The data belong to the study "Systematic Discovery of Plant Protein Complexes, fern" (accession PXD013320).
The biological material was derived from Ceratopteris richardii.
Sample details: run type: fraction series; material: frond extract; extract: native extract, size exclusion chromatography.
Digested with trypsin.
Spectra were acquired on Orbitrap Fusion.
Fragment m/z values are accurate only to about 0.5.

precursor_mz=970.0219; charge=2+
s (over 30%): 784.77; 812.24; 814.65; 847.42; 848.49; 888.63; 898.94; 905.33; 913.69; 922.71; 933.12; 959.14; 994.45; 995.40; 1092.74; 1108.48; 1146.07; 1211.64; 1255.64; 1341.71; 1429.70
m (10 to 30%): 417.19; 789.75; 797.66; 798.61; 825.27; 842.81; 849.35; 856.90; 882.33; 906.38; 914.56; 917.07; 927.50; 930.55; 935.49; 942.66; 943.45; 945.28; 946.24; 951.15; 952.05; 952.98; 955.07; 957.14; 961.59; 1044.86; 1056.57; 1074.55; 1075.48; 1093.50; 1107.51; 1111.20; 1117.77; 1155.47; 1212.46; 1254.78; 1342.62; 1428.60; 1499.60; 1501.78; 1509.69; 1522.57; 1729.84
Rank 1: LPAGTASSFLFPYAVLER
Confidence: high
Modified residues: none | Molecular formula: C92H139N21O25 | Explained intensity: 30% | Cleavages seen: 9 of 17 | Protein: Uncharacterized protein (KP509_02G054800, A0A8T2V5Z4) | Location: 352-369 | Order taken from the database: P2-T5, P12-V15, L16-R18
Peak annotations:
417.19 → y3
847.42 → y7
994.45 → y8
1107.51 → y9
1254.78 → y10
1341.71 → y11
1428.60 → y12
1499.60 → y13
913.69 → y17++
945.28 → b10
1092.74 → b11
1522.57 → b15
927.50 → b10-H2O
1074.55 → b11-H2O
848.49 → y7 13C
1342.62 → y11 13C